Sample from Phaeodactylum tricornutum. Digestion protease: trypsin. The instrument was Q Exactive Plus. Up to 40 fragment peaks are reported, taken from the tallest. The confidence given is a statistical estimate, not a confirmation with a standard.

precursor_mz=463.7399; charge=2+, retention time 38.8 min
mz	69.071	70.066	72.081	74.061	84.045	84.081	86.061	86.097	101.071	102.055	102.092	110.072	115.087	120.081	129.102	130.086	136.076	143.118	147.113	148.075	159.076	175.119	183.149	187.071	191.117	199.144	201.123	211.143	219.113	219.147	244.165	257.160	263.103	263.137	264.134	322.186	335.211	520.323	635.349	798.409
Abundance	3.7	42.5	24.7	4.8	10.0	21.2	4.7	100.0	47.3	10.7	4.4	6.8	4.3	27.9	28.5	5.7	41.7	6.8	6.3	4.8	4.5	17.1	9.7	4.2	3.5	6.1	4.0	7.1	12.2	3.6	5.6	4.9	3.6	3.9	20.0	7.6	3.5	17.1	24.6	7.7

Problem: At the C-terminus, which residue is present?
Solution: R = arginine.

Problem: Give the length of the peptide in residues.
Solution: Number of residues: 7.

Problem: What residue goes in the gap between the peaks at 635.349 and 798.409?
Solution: The gap comes to 163.060. The residue that fits is tyrosine (Y), residue mass 163.063.

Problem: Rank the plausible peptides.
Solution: [Carbamidomethyl]-AYDFVVR 90%

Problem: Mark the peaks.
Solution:
m/z 72.081: Imm-V
m/z 101.071: a1
m/z 120.081: Imm-F
m/z 136.076: Imm-Y
m/z 175.119: y1
m/z 199.144: internal VV
m/z 257.160: y2-NH3
m/z 263.103: internal DF
m/z 264.134: a2
m/z 520.323: y4
m/z 635.349: y5
m/z 798.409: y6